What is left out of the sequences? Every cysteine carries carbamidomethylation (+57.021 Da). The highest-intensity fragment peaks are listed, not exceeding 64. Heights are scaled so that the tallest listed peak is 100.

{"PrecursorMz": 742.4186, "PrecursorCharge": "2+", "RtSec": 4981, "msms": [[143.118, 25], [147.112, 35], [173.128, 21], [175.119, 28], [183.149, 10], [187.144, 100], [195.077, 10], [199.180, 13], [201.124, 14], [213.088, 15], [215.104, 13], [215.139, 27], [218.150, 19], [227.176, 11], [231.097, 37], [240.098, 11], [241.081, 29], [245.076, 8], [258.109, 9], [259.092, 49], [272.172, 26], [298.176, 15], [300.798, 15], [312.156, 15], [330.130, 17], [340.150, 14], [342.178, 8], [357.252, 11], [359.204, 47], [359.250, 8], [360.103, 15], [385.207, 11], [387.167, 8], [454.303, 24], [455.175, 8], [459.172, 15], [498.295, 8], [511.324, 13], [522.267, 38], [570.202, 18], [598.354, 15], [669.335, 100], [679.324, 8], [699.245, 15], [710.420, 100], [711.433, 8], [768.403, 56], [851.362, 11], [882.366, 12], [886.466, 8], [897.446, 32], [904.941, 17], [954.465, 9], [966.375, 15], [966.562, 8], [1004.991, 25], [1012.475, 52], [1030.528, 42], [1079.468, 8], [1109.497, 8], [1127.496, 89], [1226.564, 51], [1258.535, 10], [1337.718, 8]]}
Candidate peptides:
1. LREM[Oxidation]LNISGPPLK, good
Mods: oxidation on M4; Formula: C65H114N18O19S; Precursor error: -0.1 ppm; Matched intensity: 17%; Bond coverage: 6 of 12; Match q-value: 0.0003; Organism: Rattus norvegicus; Measured neutral mass: 1482.823 Da; Residues the ladder does not order: L1-N6, P11-L12
Ions assigned: y1 +K (147.112), y3 +PL (357.252), y4 +P (454.303), y5 +G (511.324), y6 +S (598.354), y7 +I (711.433), b7 (886.466), b9 +SG (1030.528), b12 +PPL (1337.718), precursor-CH4SO++ (710.420)

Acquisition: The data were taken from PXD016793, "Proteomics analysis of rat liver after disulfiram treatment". Taxonomy: Rattus norvegicus. Sample details: strain: Sprague-Dawley; material: liver; treatment: none (standard diet alone); dose: 0 mg/kg body weight; medium: standard diet; time: 12 weeks. Protein digestion was performed with trypsin. Instrument: Q Exactive (fragmentation by HCD).